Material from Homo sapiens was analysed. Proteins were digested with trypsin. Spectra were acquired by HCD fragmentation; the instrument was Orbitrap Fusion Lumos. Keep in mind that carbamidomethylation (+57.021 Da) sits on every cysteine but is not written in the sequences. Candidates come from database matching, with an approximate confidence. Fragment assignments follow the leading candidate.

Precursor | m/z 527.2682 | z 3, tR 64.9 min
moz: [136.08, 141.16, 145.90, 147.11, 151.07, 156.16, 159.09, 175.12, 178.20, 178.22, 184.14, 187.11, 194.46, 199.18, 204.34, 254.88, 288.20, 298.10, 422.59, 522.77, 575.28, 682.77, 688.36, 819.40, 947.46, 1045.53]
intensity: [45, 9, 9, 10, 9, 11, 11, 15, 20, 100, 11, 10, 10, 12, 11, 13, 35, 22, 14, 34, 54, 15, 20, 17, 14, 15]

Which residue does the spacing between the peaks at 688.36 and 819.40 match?
Measured gap 131.04 versus residue mass 131.04: a match to methionine (M).

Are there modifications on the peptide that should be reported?
Yes, this peptide has a diglycine remnant of ubiquitin on K3.

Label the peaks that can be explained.
y_1+ +R at 175.12, y_2+ +L at 288.20, y_5+ +GDD at 575.28, y_6+ +L at 688.36, y_7+ +M at 819.40, y_8+ +Q at 947.46, b_8-H2O++ at 522.77, imm. Y at 136.08

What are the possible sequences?
YNK(gg)LQMLGDDLR [99%]